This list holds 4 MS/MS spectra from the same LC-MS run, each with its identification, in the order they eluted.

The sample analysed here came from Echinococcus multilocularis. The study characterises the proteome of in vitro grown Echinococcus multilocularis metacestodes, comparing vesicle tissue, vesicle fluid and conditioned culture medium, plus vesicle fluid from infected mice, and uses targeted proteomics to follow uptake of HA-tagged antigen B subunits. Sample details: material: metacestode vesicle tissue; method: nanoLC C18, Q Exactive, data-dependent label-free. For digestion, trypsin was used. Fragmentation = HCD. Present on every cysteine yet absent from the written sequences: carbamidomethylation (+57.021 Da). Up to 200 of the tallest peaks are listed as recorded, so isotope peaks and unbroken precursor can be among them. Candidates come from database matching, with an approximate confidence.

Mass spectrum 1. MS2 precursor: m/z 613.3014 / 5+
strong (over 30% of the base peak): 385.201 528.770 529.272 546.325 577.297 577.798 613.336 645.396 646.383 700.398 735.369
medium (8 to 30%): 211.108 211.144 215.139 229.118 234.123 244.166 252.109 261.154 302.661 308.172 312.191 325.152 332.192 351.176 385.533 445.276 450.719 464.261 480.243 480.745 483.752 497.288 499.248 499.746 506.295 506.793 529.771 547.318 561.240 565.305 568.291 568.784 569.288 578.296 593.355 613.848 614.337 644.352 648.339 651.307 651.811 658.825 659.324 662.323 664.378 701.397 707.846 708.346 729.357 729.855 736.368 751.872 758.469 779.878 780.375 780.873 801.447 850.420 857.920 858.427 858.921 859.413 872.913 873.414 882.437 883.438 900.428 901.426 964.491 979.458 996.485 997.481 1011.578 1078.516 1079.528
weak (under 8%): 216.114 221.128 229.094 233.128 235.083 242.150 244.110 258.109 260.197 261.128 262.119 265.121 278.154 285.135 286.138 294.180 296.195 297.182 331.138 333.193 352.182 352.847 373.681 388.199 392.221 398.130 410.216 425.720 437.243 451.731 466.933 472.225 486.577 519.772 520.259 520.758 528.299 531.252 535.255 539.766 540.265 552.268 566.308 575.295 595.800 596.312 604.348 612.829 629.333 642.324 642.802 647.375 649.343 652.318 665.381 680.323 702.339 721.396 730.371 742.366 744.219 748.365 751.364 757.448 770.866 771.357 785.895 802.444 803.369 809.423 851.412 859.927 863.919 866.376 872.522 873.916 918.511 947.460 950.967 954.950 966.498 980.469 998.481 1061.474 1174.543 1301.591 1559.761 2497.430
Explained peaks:
593.355,y4
297.182,y4^2
451.731,y7^2
480.243,y8^2
528.770,y9^2
352.847,y9^3
577.297,y10^2
385.201,y10^3
658.825,y11^2
751.872,y12^2
1559.761,y13
1301.591,b11
651.307,b11^2
707.846,b12^2
751.364,b13^2
779.878,b14^2
520.259,b14^3
872.913,b15^2
748.365,y6-17
519.772,y9-18^2
568.291,y10-18^2
568.784,y10-17^2
535.255,b9-18^2
642.802,b11-17^2
742.366,b13-18^2
770.866,b14-18^2
771.357,b14-17^2
863.919,b15-18^2
252.109,GHG internal
294.180,PPV internal
331.138,SGW internal
561.240,PPGHGD internal
569.288,PVDLSG internal
385.533,y10^3+i
480.745,y8^2+i
529.272,y9^2+i
529.771,y9^2+2i
577.798,y10^2+i
578.296,y10^2+2i
651.811,b11^2+i
652.318,b11^2+2i
659.324,y11^2+i
708.346,b12^2+i
780.375,b14^2+i
780.873,b14^2+2i
873.414,b15^2+i
873.916,b15^2+2i
Rank 1: KSENYDRPPVDLSGWYPPGHGDVYRR as its M+2 isotope
Assignment confidence: 90%
Other possibilities: n/a
Explained intensity: 36%; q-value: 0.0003; Order not fixed by the main ion series: K1-D11, H20-D22, V23-R26

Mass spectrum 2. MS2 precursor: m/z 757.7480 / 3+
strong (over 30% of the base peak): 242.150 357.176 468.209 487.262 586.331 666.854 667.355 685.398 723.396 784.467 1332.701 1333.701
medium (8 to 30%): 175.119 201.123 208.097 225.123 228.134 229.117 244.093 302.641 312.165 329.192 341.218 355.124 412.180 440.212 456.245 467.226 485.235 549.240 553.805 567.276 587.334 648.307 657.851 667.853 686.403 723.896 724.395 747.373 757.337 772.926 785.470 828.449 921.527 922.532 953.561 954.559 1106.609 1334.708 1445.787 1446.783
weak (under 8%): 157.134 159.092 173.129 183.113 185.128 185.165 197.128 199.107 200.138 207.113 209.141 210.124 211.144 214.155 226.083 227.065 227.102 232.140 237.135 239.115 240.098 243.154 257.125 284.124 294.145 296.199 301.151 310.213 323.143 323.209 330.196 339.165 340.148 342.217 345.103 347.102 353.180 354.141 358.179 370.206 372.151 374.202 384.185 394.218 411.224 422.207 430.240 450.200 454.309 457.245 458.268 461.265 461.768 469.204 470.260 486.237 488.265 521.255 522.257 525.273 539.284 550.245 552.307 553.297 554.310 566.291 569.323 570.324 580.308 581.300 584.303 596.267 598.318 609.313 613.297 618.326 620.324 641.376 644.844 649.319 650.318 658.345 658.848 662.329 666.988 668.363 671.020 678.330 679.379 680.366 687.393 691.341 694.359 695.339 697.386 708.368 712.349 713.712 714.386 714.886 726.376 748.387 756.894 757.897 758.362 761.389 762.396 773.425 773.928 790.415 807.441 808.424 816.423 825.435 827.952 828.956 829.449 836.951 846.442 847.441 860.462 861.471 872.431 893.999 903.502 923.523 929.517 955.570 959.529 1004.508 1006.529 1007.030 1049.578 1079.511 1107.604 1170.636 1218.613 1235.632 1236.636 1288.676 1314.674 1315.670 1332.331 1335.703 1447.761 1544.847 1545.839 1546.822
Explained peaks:
175.119,y1
232.140,y2
329.192,y3
430.240,y4
487.262,y5
586.331,y6
685.398,y7
784.467,y8
921.527,y9
461.265,y9^2
1049.578,y10
1106.609,y11
553.805,y11^2
1235.632,y12
618.326,y12^2
1332.701,y13
666.854,y13^2
1445.787,y14
723.396,y14^2
1544.847,y15
772.926,y15^2
836.951,y16^2
242.150,b2
370.206,b3
485.235,b4
598.318,b5
726.376,b6
825.435,b7
312.165,y3-17
207.113,y4-17^2
903.502,y9-18
1218.613,y12-17
609.313,y12-18^2
1314.674,y13-18
1315.670,y13-17
657.851,y13-18^2
714.386,y14-18^2
827.952,y16-18^2
828.449,y16-17^2
1006.529,y19-17^2
225.123,b2-17
353.180,b3-17
467.226,b4-18
468.209,b4-17
580.308,b5-18
581.300,b5-17
708.368,b6-18
807.441,b7-18
808.424,b7-17
214.155,a2
342.217,a3
570.324,a5
199.107,TP internal
200.138,QV-28 internal
201.123,DL-28 internal
209.141,HV-28 internal
211.144,LP internal
227.102,PE internal
228.134,QV internal
229.117,DL internal
237.135,HV internal
244.093,QD internal
257.125,QQ internal
284.124,PEG internal
310.213,VLP internal
323.143,GQH internal
341.218,LQV internal
357.176,QDL internal
372.151,QQD internal
412.180,PEGQ internal
456.245,DLQV internal
549.240,PEGQH internal
648.307,PEGQHV internal
243.154,b2+i
330.196,y3+i
358.179,QDL internal+i
457.245,DLQV internal+i
461.768,y9^2+i
486.237,b4+i
488.265,y5+i
550.245,PEGQH internal+i
554.310,y11^2+i
587.334,y6+i
667.355,y13^2+i
667.853,y13^2+2i
686.403,y7+i
714.886,y14-18^2+i
723.896,y14^2+i
724.395,y14^2+2i
773.425,y15^2+i
773.928,y15^2+2i
785.470,y8+i
828.956,y16-17^2+i
922.532,y9+i
1007.030,y19-17^2+i
1107.604,y11+i
1236.636,y12+i
1333.701,y13+i
1334.708,y13+2i
1335.703,y13+3i
1446.783,y14+i
1545.839,y15+i
Rank 1: LQQDLQVLPEGQHVVVGTPGR as its M+1 isotope
Assignment confidence: 99%
Other possibilities: n/a
Explained intensity: 75%; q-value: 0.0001; Order not fixed by the main ion series: L1-Q2

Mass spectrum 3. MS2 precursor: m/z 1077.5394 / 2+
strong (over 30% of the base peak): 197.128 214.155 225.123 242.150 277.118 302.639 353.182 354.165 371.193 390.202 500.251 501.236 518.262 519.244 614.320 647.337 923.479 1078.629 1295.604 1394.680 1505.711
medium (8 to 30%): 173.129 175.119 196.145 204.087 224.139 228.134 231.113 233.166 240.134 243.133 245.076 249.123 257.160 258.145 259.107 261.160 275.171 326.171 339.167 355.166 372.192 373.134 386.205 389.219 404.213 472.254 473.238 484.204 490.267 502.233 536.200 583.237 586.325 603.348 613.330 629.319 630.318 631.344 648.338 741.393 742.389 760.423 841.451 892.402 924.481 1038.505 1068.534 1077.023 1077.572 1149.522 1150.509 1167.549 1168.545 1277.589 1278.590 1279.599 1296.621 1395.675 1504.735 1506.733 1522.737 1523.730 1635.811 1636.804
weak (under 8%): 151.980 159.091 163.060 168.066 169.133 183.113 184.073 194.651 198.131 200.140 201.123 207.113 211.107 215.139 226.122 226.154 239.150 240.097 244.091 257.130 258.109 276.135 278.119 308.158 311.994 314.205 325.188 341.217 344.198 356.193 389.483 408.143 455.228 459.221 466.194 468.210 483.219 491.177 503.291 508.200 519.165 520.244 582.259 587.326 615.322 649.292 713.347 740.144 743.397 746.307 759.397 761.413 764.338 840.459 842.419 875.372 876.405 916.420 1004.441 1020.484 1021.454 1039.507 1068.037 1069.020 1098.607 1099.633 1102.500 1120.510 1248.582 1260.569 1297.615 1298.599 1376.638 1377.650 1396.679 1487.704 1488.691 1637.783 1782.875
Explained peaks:
275.171,y2
404.213,y3
519.244,y4
647.337,y5
760.423,y6
923.479,y7
1038.505,y8
1167.549,y9
1295.604,y10
1394.680,y11
1522.737,y12
1635.811,y13
1782.875,y14
242.150,b2
371.193,b3
518.262,b4
631.344,b5
759.397,b6
1506.733,b12
257.160,y2-18
258.145,y2-17
386.205,y3-18
629.319,y5-18
630.318,y5-17
1020.484,y8-18
1149.522,y9-18
1150.509,y9-17
1277.589,y10-18
1278.590,y10-17
1504.735,y12-18
1505.711,y12-17
224.139,b2-18
225.123,b2-17
353.182,b3-18
354.165,b3-17
500.251,b4-18
501.236,b4-17
613.330,b5-18
614.320,b5-17
741.393,b6-18
840.459,b7-18
841.451,b7-17
1376.638,b11-17
214.155,a2
490.267,a4
603.348,a5
1068.037,prec-18^2
1068.534,prec-17^2
200.140,QV-28 internal
215.139,LE-28 internal
228.134,QV internal
233.166,FI-28 internal
240.097,QE-18 internal
243.133,LE internal
245.076,ED internal
249.123,EF-28 internal
258.109,QE internal
259.107,EF-18 internal
261.160,FI internal
277.118,EF internal
341.217,IQV internal
356.193,QVQ internal
372.192,LEF-18 internal
373.134,QED internal
389.219,FIQ internal
390.202,LEF internal
536.200,QEDY internal
278.119,EF internal+i
355.166,b3-17+i
520.244,y4+i
615.322,b5-17+i
648.338,y5+i
924.481,y7+i
1039.507,y8+i
1168.545,y9+i
1279.599,y10-17+i
1377.650,b11-17+i
1395.675,y11+i
1396.679,y11+2i
1523.730,y12+i
1636.804,y13+i
Rank 1: QLEFIQVQEDYIKDEQK as its M+1 isotope
Assignment confidence: 99%
Other possibilities: n/a
Explained intensity: 71%; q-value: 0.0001; Order not fixed by the main ion series: Q1-L2, Q16-K17

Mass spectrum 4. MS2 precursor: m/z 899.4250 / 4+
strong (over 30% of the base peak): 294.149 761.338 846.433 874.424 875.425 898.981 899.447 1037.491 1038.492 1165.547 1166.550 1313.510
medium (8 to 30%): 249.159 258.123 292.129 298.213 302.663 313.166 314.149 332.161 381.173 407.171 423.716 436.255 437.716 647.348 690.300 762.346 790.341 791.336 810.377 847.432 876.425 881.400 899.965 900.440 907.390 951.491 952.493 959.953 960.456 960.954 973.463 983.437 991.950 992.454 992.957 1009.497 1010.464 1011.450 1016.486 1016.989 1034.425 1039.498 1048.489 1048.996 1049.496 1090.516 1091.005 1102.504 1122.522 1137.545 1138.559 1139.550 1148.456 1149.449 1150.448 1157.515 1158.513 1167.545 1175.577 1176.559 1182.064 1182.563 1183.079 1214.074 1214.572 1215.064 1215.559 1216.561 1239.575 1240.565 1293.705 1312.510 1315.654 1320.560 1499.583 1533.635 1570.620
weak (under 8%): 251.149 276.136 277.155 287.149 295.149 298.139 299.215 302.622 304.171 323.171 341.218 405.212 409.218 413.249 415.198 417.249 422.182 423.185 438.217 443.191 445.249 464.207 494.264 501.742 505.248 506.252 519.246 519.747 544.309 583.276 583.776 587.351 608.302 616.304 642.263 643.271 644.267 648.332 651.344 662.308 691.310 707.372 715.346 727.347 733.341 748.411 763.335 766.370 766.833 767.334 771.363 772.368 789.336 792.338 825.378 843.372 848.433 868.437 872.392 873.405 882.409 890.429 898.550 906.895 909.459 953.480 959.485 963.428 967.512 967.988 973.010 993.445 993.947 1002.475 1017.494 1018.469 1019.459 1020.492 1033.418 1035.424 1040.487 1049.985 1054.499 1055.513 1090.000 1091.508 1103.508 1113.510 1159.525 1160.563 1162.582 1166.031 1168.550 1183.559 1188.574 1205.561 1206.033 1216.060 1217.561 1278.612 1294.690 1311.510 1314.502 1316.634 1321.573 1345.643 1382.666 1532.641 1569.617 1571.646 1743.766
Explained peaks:
294.149,y2
494.264,y4
608.302,y5
771.363,y6
973.463,y8
1102.504,y9
1239.575,y10
906.895,y15^2
963.428,y16^2
991.950,y17^2
1048.489,y18^2
1214.074,y21^2
464.207,b3
690.300,b5
761.338,b6
381.173,b6^2
874.424,b7
437.716,b7^2
1037.491,b8
519.246,b8^2
1165.547,b9
583.276,b9^2
276.136,y2-18
544.309,y5-64
707.372,y6-64
959.953,y17-64^2
983.437,y17-17^2
1016.486,y18-64^2
1113.510,y19-17^2
1182.064,y21-64^2
1205.561,y21-17^2
287.149,b2-17
662.308,a5
733.341,a6
846.433,a7
1009.497,a8
1137.545,a9
298.139,PEA internal
314.149,PSF-18 internal
332.161,PSF internal
405.212,LYQ internal
295.149,y2+i
438.217,b7^2+i
519.747,b8^2+i
583.776,b9^2+i
691.310,b5+i
762.346,b6+i
772.368,y6+i
847.432,a7+i
848.433,a7+2i
875.425,b7+i
876.425,b7+2i
907.390,y15^2+i
960.456,y17-64^2+i
960.954,y17-64^2+2i
992.454,y17^2+i
992.957,y17^2+2i
1016.989,y18-64^2+i
1017.494,y18-64^2+2i
1038.492,b8+i
1039.498,b8+2i
1048.996,y18^2+i
1049.496,y18^2+2i
1103.508,y9+i
1166.550,b9+i
1167.545,b9+2i
1168.550,b9+3i
1182.563,y21-64^2+i
1214.572,y21^2+i
1215.064,y21^2+2i
1215.559,y21^2+3i
Rank 1: FRCPEALYQPSFLGLECNGIHETTYNSIM(+15.99)K as its M+3 isotope
Assignment confidence: 99%
Other possibilities: n/a
Explained intensity: 49%; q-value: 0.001; Order not fixed by the main ion series: F1-C3, P4-E5, P10-F12, E16-I20, S27-I28, M29-K30